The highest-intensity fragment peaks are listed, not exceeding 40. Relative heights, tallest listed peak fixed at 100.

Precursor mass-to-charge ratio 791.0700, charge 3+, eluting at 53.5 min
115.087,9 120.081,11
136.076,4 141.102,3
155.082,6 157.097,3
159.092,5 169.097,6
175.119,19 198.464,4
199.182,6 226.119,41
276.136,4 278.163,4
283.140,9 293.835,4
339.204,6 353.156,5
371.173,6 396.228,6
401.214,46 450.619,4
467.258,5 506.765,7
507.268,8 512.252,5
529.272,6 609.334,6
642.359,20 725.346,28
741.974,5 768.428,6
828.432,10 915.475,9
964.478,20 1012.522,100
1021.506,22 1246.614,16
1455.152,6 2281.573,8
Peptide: PAGLGAEEPAAGPQLPSWLQPER
Reliability: 99%
PTMs: none; Chemical formula: C106H163N29O33; Mass error: -3.6 ppm; Share of listed intensity explained: 82%; From protein: Protein Mis18-beta (OIP5, O43482); Position in protein: 52-74; Taxon: Homo sapiens; Neutral mass: 2370.188 Da; Stretches of unproven order: P1-A2, P9-A11, P13-Q14, P21-E22
Annotation: a2+ (141.10), GP internal (155.08), immonium W (159.09), b2+ (169.10), y1+ (175.12), b3+ (226.12), GPQ internal (283.14), b4+ (339.20), PSW internal (371.17), b5+ (396.23), y3+ (401.21), b6+ (467.26), y8++ (506.77), y8++ 13C (507.27), y4-NH3+ (512.25), y4+ (529.27), y5+ (642.36), b8+ (725.35), y6+ (828.43), y7+ (915.48), b11+ (964.48), y8+ (1012.52), b12+ (1021.51), b14+ (1246.61)

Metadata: The sample was sourced from Homo sapiens. Precursor fragmentation: HCD.